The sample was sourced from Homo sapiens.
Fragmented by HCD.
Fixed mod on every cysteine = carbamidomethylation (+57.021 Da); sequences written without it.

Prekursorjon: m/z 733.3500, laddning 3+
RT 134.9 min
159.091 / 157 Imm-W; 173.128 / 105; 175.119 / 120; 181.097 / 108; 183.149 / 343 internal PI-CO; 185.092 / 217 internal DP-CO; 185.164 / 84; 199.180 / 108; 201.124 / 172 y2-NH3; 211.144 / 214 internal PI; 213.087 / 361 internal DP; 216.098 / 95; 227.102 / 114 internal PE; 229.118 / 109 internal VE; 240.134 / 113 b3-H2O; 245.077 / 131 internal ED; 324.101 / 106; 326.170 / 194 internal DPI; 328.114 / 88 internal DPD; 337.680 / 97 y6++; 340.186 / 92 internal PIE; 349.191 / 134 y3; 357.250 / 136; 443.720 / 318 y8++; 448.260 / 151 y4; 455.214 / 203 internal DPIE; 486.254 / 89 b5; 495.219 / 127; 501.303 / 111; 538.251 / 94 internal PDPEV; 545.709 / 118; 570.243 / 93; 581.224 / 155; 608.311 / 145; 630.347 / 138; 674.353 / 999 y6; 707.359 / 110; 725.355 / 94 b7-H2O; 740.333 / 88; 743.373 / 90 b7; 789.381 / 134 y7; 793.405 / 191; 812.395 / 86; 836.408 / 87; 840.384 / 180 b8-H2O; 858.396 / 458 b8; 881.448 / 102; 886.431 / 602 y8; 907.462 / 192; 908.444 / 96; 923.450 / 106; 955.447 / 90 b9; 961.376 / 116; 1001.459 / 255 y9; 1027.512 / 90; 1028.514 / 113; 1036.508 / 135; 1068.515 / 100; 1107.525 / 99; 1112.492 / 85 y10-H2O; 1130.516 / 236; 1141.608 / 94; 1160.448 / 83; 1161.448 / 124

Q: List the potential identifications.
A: VGTVEWADPIEDPDPEVMAK
Estimated confidence: 0.99

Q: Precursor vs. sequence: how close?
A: By calculation the m/z is 733.3489, which means an error of +1.5 ppm.